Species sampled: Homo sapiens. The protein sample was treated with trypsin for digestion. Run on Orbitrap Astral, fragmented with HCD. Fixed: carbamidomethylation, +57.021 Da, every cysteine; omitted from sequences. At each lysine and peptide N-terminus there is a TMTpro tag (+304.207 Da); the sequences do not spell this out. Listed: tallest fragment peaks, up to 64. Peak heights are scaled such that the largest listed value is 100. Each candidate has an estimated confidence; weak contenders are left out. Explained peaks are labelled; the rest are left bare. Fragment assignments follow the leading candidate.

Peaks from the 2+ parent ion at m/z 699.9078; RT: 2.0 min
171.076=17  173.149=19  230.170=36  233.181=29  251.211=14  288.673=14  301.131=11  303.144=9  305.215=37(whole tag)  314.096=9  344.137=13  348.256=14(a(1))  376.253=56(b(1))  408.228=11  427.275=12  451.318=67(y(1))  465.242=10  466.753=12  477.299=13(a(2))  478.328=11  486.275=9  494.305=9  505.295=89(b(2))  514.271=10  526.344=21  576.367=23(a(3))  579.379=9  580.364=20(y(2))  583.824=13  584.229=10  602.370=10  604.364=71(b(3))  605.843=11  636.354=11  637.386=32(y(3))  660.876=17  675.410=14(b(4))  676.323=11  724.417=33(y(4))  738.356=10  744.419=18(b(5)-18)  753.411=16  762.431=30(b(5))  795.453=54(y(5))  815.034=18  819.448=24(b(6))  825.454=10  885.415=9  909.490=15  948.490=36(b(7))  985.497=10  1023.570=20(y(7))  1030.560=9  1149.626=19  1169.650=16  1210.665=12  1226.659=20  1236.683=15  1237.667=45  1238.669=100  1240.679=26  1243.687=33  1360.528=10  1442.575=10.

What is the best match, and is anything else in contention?
AEVASGEK, almost certain, 99%

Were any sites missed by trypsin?
It has none.

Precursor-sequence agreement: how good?
Calculated m/z: 699.9078; error: -0.1 ppm.